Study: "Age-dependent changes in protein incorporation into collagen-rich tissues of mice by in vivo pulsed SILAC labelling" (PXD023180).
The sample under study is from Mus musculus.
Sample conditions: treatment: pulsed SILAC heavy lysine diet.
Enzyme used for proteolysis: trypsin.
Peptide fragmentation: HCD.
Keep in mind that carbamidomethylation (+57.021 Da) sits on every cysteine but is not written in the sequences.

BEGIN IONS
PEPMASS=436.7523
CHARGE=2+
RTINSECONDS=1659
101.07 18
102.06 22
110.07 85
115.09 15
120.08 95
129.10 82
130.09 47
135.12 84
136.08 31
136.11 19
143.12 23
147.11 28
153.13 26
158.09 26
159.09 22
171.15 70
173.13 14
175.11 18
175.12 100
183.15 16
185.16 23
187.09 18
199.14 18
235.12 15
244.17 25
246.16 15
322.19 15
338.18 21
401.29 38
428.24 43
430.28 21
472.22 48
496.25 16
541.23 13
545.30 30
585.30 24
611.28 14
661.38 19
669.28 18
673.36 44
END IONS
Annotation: 102.06: Imm-E, 158.09: y1-NH3, 175.12: y1, 401.29: y3, 428.24: precursor-NH3++, 472.22: b4, 585.30: b5
ID: RAEDLLR (medium) or VVQDLAAR at M+1 (very low)